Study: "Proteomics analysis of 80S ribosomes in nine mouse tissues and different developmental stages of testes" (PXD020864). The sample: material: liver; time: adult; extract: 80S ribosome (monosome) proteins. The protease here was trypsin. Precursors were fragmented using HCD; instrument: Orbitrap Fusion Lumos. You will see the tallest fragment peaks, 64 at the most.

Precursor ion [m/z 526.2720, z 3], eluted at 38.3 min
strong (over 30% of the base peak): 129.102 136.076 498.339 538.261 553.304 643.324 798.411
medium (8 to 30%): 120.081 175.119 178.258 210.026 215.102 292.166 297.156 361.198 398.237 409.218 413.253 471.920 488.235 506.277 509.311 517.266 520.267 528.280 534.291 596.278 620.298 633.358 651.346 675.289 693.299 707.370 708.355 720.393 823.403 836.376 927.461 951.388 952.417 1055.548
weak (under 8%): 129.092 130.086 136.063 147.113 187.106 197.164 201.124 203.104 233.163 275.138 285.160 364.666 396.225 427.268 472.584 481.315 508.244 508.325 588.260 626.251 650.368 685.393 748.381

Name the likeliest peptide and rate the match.
- YKTEKEFLEYAR - 99%

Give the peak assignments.
Y immonium (136.076), y_4 (538.261), y_10 2+ (643.324), y_6 (798.411), y_3 (409.218), y_5 (651.346), y_11 2+ (707.370), y_7 (927.461), y_8 2+ (528.280), y_1 (175.119), b_2 (292.166), F immonium (120.081), y_8 (1055.548), internal TEKE (488.235), b_2-NH3 (275.138)

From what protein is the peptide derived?
Large ribosomal subunit protein mL45 (Mrpl45, Q9D0Q7), residues 50 to 61.

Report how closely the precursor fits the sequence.
Calculation gives m/z 526.2717, hence an error of +0.5 ppm.

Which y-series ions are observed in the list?
y1, y3, y4, y5, y6, y7, y8, y10 and y11.